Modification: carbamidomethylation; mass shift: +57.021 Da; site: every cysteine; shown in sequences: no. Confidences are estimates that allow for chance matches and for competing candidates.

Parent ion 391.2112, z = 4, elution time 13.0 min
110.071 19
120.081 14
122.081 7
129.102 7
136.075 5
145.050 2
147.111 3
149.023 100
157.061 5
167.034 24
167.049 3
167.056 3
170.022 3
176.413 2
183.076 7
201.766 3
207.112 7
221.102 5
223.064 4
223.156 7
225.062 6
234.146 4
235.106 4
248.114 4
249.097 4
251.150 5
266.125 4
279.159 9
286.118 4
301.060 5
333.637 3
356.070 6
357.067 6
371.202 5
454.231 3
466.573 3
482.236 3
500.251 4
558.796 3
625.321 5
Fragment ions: 147.111 [y(1) +K], 234.146 [y(2) +S], 371.202 [y(3) +H], 500.251 [y(8)^2], 625.321 [y(10)^2 +HI], 129.102 [y(1)-H2O], 482.236 [y(4)-NH3], 110.071 [immonium H], 136.075 [immonium Y]
Peptide matches:
1. LAQHITYVHQHSK | very likely, 90%
Elemental formula: C70H108N22O19
Monoisotopic mass: 1560.8161 Da
Precursor error: -0.3 ppm
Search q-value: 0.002
Measured neutral mass: 1560.816 Da

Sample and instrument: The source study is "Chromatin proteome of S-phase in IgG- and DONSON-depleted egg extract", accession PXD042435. Species sampled: Xenopus laevis. Conditions of this sample: material: egg extract replicating chromatin; fraction: band 06. Enzyme used for proteolysis: trypsin. Instrument = Orbitrap Fusion Lumos.